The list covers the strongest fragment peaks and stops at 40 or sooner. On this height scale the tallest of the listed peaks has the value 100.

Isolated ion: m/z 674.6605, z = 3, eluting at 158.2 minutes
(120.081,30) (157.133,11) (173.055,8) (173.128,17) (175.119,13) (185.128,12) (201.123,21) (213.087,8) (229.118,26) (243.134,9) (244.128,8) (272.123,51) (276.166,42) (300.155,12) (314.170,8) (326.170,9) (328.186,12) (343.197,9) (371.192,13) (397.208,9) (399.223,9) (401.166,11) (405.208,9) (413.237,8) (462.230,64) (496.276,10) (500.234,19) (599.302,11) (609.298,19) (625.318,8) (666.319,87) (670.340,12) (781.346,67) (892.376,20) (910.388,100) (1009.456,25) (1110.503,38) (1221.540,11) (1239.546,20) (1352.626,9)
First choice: GDLVEVALDTVEDGFGETR - 0.98
Chemical formula: C86H136N22O34
Calculated mass: 2020.9589 Da
Precursor error: +0.4 ppm
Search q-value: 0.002
Precursor neutral mass: 2020.960 Da
Annotation:
| m/z | ion |
|---|---|
| 175.119 | y(1) +R |
| 276.166 | y(2) +T |
| 405.208 | y(3) +E |
| 462.230 | y(4) +G |
| 609.298 | y(5) +F |
| 666.319 | y(6) +G |
| 781.346 | y(7) +D |
| 910.388 | y(8) +E |
| 1009.456 | y(9) +V |
| 1110.503 | y(10) +T |
| 173.055 | b(2) +GD |
| 892.376 | y(8)-18 |
| 157.133 | internal-AL-28 |
| 173.128 | internal-TV-28 |
| 185.128 | internal-AL |
| 201.123 | internal-TV |
| 229.118 | internal-DL |
| 300.155 | internal-EVA |
| 328.186 | internal-DLV |
| 399.223 | internal-VEVA |
| 401.166 | internal-VEDG |
| 413.237 | internal-EVAL |
| 120.081 | Imm-F |

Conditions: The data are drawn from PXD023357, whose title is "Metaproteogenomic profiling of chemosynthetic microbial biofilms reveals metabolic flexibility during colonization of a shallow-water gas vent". Recorded for this sample: organism: microbial mat metagenome (Epsilon- and Gammaproteobacteria); material: filamentous microbial biofilm; setting: shallow-water marine gas vent, about 3 m depth; extract: total protein, Laemmli buffer and urea, in-gel trypsin digest; method: label-free nanoLC-MS/MS, C18, Q Exactive HF, data-dependent acquisition. Digest: trypsin.